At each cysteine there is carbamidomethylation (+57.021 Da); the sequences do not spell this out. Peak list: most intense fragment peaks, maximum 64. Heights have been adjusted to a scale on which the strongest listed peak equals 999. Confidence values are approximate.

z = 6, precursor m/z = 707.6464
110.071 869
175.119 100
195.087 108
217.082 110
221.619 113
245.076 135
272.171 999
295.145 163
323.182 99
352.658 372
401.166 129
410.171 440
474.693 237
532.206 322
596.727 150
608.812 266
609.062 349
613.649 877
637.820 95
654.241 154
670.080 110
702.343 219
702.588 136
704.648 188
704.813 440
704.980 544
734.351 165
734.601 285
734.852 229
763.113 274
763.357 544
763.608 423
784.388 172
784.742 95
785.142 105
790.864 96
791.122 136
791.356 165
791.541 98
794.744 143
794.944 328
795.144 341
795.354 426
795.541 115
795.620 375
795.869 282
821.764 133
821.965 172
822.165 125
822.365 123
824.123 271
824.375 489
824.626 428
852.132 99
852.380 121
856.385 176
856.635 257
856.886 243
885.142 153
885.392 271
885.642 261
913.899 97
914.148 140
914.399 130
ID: HGKHEDDEDEDEEEDQPRPDHPPQRPSRPEQQEPR [90%]
Mods: none | Chemical formula: C172H258N58O69 | Precursor mass error: -2.7 ppm | Measured neutral mass: 4239.835 Da | Specificity: one end was not made by the enzyme | Residues whose order the peaks leave open: H1-G2, H4-E5, E12-D20, H21-E33
Fragment matches: 272.171 -> y2, 613.649 -> y15^3+, 110.071 -> Imm-H, 704.980 -> prec-NH3^6+ M+1, 410.171 -> b7^2+, 704.813 -> prec-NH3^6+, 352.658 -> b6^2+, 532.206 -> b9^2+, 474.693 -> b8^2+, 704.648 -> prec-H2O^6+, 295.145 -> b5^2+, 654.241 -> b11^2+, 596.727 -> b10^2+, 401.166 -> b7-H2O^2+, 221.619 -> b4-H2O^2+, 195.087 -> b2, 175.119 -> y1, 323.182 -> b3

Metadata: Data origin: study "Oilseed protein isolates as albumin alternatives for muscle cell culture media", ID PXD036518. Sample conditions: organism: Glycine max; material: soybean protein isolate; extract: alkaline extraction, acid precipitation, soluble at pH 7.2, ultrafiltration 3 kDa. Cleaved with trypsin. Recorded with HCD fragmentation (instrument: Orbitrap Exploris 480).